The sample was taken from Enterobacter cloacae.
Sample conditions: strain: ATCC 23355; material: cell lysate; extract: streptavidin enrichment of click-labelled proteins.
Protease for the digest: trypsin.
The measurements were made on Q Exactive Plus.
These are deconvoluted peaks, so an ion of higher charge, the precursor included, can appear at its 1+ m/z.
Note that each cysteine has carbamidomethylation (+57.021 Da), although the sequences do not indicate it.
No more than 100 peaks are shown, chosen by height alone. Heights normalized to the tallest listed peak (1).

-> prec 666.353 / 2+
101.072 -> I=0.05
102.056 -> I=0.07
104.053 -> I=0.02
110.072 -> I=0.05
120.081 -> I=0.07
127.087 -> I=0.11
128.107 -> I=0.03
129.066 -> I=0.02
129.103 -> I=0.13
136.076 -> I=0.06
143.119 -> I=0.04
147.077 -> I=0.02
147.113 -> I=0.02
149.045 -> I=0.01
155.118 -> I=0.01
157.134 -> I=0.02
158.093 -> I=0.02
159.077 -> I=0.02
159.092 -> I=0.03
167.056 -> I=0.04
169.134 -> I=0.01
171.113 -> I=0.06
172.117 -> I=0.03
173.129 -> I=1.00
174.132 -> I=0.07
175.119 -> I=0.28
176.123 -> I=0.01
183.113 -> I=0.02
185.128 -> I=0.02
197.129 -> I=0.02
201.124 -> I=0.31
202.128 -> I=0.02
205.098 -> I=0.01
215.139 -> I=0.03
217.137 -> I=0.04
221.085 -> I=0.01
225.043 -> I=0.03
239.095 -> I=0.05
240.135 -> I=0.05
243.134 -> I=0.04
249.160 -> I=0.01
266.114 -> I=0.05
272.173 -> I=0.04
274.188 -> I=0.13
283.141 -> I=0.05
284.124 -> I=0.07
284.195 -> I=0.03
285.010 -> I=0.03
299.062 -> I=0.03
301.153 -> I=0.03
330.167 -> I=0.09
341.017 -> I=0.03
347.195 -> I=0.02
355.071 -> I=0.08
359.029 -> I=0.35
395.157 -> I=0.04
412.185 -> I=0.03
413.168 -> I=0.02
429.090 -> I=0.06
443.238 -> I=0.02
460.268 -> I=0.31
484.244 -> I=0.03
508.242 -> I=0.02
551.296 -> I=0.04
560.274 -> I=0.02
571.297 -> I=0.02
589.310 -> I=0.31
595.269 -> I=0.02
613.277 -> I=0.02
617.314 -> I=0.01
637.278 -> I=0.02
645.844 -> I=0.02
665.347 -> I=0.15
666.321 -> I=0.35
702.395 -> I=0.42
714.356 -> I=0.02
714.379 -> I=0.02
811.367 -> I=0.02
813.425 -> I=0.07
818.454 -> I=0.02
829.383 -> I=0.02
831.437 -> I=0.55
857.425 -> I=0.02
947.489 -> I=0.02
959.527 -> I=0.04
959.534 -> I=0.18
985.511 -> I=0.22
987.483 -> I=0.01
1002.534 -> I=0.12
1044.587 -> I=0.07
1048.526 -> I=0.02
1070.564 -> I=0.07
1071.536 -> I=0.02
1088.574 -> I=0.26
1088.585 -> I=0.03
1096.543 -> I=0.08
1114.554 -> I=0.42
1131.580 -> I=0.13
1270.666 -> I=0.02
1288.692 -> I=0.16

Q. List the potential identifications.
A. SIEK(+43.01)ELEWVR (confidence 90%)

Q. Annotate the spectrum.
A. [(102.056, "immonium E"), (158.093, "y1-NH3"), (159.092, "immonium W"), (173.129, "a2"), (174.132, "a2 isotope"), (175.119, "y1"), (176.123, "y1 isotope"), (183.113, "b2-H2O"), (201.124, "b2"), (202.128, "b2 isotope"), (215.139, "internal IE-CO"), (243.134, "internal IE"), (274.188, "y2"), (283.141, "internal EK(+43.01)-H2O"), (301.153, "internal EK(+43.01)"), (330.167, "b3"), (443.238, "y3-NH3"), (460.268, "y3"), (484.244, "b4-NH3"), (571.297, "y4-H2O"), (589.310, "y4"), (702.395, "y5"), (813.425, "y6-H2O"), (831.437, "y6"), (985.511, "y7-NH3"), (1002.534, "y7"), (1114.554, "y8-NH3"), (1131.580, "y8")]

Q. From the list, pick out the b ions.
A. b2 and b3.

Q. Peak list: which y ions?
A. y1, y2, y3, y4, y5, y6, y7 and y8.

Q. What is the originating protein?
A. Energy-dependent translational throttle protein EttA (yjjK, A0A156Q2S1), residues 268 to 277; number of other genes with the same peptide: 2.